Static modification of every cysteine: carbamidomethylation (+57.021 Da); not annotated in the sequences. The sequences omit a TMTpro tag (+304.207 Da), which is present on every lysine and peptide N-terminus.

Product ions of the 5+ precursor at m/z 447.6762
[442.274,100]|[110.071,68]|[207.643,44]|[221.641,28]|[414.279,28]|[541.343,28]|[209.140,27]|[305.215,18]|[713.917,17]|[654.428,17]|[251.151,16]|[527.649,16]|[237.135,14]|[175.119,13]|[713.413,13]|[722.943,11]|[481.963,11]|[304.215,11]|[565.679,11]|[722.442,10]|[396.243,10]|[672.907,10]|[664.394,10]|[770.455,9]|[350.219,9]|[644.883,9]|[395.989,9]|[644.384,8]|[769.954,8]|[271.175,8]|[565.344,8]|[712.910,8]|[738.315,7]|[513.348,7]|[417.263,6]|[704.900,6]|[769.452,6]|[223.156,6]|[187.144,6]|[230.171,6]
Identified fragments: [(175.119, "y1 +R"), (304.215, "y2(2+) +K"), (417.263, "y4(2+) +PE"), (672.907, "y8(2+)"), (722.442, "y9(2+) +V"), (481.963, "y9(3+)"), (527.649, "y10(3+) +H"), (565.344, "y11(3+) +L"), (442.274, "b1 +H"), (221.641, "b1(2+)"), (541.343, "b2 +V"), (271.175, "b2(2+)"), (654.428, "b3 +L"), (396.243, "b4(2+) +H"), (664.394, "y8-NH3(2+)"), (414.279, "a1"), (513.348, "a2"), (209.140, "HV-CO internal"), (223.156, "LH-CO internal"), (237.135, "HV internal"), (251.151, "LH internal"), (350.219, "VLH internal"), (110.071, "imm(H)"), (305.215, "tag ion"), (565.679, "y11(3+) 13C"), (722.943, "y9(2+) 13C")]
Candidate: HVLHVQLNRPEKR
Chance of being right: 0.99
Other contenders: none in contention
Calculated mass: 2233.3417 Da
Share of listed intensity explained: 76%
Bond coverage: 8 of 12
From protein: Delta(3,5)-Delta(2,4)-dienoyl-CoA isomerase, mitochondrial (Ech1, O35459)
Species: Mus musculus
Neutral mass: 2233.345 Da
Order not shown by the fragments: Q6-R9, P10-E11

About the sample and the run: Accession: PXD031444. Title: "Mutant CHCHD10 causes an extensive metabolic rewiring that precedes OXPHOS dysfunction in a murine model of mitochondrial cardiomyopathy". The sample derives from Mus musculus. The sample was digested using trypsin. Instrument: Orbitrap Fusion Lumos (fragmentation by HCD).